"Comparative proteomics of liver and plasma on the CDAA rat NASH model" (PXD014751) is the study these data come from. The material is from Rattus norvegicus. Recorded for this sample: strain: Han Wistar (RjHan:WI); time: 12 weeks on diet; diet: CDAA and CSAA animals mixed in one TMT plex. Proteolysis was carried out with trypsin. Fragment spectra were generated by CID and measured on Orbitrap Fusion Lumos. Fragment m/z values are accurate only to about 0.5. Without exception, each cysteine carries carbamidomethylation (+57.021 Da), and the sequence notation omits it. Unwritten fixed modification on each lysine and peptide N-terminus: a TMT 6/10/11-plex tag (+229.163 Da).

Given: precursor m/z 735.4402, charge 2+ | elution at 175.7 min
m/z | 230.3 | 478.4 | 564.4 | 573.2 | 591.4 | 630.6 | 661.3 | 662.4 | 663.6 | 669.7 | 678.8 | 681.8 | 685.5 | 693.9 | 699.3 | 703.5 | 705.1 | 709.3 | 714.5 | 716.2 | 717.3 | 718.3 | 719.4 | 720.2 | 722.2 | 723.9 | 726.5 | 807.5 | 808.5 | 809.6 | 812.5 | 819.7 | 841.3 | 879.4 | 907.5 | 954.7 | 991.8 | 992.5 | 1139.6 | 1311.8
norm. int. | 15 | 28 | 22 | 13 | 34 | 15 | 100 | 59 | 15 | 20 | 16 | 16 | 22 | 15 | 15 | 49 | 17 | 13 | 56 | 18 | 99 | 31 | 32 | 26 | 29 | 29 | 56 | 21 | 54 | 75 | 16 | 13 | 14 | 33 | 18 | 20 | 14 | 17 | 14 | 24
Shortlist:
- TFLAFPSTK - 99%
Elemental formula: C65[13C]8H114N12[15N]2O17
Theoretical neutral mass: 1468.8695 Da
Precursor error: -2.5 ppm
Stretches of unproven order: S7-K9
Interpreted peaks:
- y4, 661.3
- b5, 809.6
- precursor-H2O 2+, 726.5
- y5, 808.5
- b3, 591.4
- y6, 879.4
- b2, 478.4
- y3, 564.4
- y7, 992.5
- y8, 1139.6
- b3-H2O, 573.2